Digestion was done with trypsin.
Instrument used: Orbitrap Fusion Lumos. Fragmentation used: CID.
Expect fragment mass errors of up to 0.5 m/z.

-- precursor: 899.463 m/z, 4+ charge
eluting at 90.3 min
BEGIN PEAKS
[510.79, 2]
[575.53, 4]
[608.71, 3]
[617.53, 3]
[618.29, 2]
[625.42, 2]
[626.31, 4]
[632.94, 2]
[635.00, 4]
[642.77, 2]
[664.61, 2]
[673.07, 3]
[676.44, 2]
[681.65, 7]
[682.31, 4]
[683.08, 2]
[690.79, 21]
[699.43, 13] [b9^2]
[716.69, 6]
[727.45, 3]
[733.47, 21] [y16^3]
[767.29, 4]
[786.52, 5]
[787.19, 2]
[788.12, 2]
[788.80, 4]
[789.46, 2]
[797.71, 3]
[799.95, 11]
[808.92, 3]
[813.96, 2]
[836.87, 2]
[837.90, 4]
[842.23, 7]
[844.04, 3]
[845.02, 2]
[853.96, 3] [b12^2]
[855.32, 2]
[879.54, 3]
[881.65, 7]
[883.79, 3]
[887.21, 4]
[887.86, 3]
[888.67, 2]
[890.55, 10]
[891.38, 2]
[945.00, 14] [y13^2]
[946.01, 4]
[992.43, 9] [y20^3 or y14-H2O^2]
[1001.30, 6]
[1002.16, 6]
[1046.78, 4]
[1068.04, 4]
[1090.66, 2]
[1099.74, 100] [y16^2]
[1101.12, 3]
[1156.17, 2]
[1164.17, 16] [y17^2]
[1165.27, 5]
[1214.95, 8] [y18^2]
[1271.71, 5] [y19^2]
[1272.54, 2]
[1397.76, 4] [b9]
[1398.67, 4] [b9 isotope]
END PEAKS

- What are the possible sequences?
  TELNYK(tmtpro)NTEPVLDSDGSYFM(ox)YSK(tmtpro)LR
Est. probability: 0.99
Other candidates: none found

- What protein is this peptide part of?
  Immunoglobulin heavy constant gamma 2A (Ighg2a, P01865), residues 269 to 293 (not unique: other genes encoding it, 3).

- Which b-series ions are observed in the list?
  b9 and b12.

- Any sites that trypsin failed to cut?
  2 missed: after K6 and K23.